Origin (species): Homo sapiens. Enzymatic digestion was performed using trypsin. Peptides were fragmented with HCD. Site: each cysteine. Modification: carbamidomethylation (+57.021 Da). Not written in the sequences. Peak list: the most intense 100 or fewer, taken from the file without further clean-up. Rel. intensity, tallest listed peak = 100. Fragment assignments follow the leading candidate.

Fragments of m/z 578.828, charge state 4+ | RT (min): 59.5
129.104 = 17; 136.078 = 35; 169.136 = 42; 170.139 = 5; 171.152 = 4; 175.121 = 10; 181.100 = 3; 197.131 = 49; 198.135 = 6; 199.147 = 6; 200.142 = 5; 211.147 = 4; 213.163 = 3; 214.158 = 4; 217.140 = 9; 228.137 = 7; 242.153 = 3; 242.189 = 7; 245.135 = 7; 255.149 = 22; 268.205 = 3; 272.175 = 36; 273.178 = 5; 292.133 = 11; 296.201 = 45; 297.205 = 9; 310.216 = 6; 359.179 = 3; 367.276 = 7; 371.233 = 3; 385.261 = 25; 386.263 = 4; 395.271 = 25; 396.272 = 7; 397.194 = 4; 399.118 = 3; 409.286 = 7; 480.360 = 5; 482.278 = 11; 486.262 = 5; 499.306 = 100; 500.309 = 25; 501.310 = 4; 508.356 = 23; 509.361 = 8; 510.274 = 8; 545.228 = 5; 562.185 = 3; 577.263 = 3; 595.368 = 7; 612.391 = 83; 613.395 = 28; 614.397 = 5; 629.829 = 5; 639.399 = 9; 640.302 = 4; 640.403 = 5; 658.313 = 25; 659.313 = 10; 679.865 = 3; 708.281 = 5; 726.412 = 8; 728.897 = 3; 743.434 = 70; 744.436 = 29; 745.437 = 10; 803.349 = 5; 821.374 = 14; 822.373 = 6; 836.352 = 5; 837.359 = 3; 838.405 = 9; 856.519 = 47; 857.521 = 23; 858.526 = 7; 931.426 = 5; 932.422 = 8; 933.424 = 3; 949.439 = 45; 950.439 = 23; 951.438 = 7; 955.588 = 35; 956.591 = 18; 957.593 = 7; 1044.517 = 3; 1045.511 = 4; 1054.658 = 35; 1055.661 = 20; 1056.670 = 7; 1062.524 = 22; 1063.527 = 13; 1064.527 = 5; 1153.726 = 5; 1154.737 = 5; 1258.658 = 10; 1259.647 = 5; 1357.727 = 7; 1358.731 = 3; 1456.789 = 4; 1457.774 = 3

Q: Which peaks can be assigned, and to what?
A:
- y1, 175.121
- y2, 272.175
- y3, 385.261
- y4, 499.306
- y5, 612.391
- y6, 743.434
- y7, 856.519
- y8, 955.588
- y9, 1054.658
- y10, 1153.726
- b2, 242.189
- b3, 371.233
- b4, 486.262
- b6, 658.313
- b7, 821.374
- b8, 949.439
- b9, 1062.524
- b11, 1258.658
- b11^2+, 629.829
- b12, 1357.727
- b13, 1456.789
- b13^2+, 728.897
- y2-17, 255.149
- y4-17, 482.278
- y5-17, 595.368
- y6-17, 726.412
- b6-18, 640.302
- b8-18, 931.426
- b9-18, 1044.517
- internal PV-28, 169.136
- internal VV-28, 171.152
- internal PV, 197.131
- internal VV, 199.147
- internal LN-28, 200.142
- internal LP, 211.147
- internal VL, 213.163
- internal QL-28, 214.158
- internal LM-28, 217.140
- internal LN, 228.137
- internal QL, 242.153
- internal LM, 245.135
- internal YQ, 292.133
- internal PVV, 296.201
- internal LPV, 310.216
- internal MLN, 359.179
- internal PVVV, 395.271
- internal LPVV, 409.286
- internal PVVVL, 508.356
- internal PVVVLM, 639.399
- Imm-Y, 136.078
- internal PV-28 isotope, 170.139
- internal PV isotope, 198.135
- y2 isotope, 273.178
- internal PVV isotope, 297.205
- y3 isotope, 386.263
- internal PVVV isotope, 396.272
- y4 isotope, 500.309
- y4 2nd isotope, 501.310
- internal PVVVL isotope, 509.361
- y5 isotope, 613.395
- y5 2nd isotope, 614.397
- internal PVVVLM isotope, 640.403
- b6 isotope, 659.313
- y6 isotope, 744.436
- y6 2nd isotope, 745.437
- b7 isotope, 822.373
- y7 isotope, 857.521
- y7 2nd isotope, 858.526
- b8 isotope, 950.439
- b8 2nd isotope, 951.438
- y8 isotope, 956.591
- y8 2nd isotope, 957.593
- b9-18 isotope, 1045.511
- y9 isotope, 1055.661
- y9 2nd isotope, 1056.670
- b9 isotope, 1063.527
- b9 2nd isotope, 1064.527
- y10 isotope, 1154.737
- b12 isotope, 1358.731

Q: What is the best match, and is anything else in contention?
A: LKEDGDYQLPVVVLMLNLPR (98%)

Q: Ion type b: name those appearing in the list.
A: b2, b3, b4, b6, b7, b8, b9, b11, b12 and b13.

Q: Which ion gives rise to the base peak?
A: At m/z 499.306 the ion is y4, which denotes the last 4 residues (NLPR), charge 1+.

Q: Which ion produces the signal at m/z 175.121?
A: That's y1 at m/z 175.121, in other words the last residue (R), charge 1+.